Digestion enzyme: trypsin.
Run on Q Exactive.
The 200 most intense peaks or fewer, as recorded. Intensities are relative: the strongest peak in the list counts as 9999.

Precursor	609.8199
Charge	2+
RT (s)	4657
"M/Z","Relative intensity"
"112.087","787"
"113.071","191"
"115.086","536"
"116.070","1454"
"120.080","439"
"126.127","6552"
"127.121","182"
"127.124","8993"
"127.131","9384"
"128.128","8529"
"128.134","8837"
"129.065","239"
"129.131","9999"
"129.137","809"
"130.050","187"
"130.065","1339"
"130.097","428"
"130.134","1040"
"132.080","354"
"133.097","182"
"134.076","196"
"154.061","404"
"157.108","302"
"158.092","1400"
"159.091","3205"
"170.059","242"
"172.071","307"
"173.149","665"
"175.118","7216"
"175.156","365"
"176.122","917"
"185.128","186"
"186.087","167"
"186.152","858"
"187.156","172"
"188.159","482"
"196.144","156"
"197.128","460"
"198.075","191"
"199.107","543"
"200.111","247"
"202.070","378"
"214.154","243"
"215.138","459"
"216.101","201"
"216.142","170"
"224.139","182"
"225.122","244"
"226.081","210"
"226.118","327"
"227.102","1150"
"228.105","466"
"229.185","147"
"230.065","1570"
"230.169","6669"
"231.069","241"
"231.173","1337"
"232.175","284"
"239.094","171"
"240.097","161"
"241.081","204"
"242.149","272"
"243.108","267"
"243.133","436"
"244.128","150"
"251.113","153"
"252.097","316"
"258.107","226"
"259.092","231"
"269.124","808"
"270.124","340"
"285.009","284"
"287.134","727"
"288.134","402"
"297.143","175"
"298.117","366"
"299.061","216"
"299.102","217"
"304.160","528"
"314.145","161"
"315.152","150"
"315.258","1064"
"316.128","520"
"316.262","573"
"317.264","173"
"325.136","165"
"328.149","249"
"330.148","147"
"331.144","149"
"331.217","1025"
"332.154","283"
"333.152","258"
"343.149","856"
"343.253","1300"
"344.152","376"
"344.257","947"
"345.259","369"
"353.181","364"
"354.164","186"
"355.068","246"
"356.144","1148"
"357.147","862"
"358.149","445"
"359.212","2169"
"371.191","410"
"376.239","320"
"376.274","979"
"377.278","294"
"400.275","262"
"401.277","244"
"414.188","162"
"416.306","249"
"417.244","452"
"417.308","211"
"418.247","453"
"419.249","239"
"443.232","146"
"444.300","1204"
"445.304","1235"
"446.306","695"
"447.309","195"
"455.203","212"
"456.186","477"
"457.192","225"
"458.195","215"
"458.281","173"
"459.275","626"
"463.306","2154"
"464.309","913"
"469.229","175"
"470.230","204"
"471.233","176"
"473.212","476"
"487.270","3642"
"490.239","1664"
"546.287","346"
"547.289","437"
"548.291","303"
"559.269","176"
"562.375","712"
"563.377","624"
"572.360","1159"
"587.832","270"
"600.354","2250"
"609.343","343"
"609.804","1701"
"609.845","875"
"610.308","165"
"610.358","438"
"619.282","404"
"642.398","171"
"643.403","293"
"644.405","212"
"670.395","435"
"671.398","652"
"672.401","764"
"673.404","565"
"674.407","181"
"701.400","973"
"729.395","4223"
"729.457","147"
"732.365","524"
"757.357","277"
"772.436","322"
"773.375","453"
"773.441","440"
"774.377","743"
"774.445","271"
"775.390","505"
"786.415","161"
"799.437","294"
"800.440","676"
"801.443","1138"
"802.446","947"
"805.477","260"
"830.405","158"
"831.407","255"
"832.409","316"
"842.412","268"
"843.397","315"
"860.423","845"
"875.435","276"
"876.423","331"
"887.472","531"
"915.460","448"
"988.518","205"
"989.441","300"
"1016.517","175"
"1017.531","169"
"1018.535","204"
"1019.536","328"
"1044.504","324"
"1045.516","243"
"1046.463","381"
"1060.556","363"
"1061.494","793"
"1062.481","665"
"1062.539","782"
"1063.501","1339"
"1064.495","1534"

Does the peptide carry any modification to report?
Yes, the peptide bears a TMT 6/10/11-plex tag on the N-terminus.

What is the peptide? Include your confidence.
* (tmt)-EQLEWER - high

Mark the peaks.
imm. R-NH3 (112.087) | reporter ion (126.127) | reporter ion (127.121) | reporter ion (127.124) | reporter ion (127.131) | reporter ion (128.128) | reporter ion (128.134) | reporter ion (129.131) | reporter ion (129.137) | reporter ion (130.134) | y1-H2O (157.108) | y1-NH3 (158.092) | imm. W (159.091) | y1 (175.118) | y1 iso1 (176.122) | intact tag (230.169) | intact tag iso1 (231.173) | intact tag iso2 (232.175) | y2-NH3 (287.134) | y2 (304.160) | a1 (331.217) | QLE-H2O internal (353.181) | b1 (359.212) | QLE internal (371.191) | a2 (459.275) | y3-NH3 (473.212) | b2 (487.270) | y3 (490.239) | a3 (572.360) | b3 (600.354) | y4 (619.282) | a4 (701.400) | b4 (729.395) | y5 (732.365) | y6-H2O (842.412) | y6-NH3 (843.397) | y6 (860.423)
Probably co-isolated: (tmt)-LTPEELER/2 at m/z 608.34, with y3 (417.244) | b2 (444.300) | y4 (546.287) | b4 (670.395) | b5 (799.437)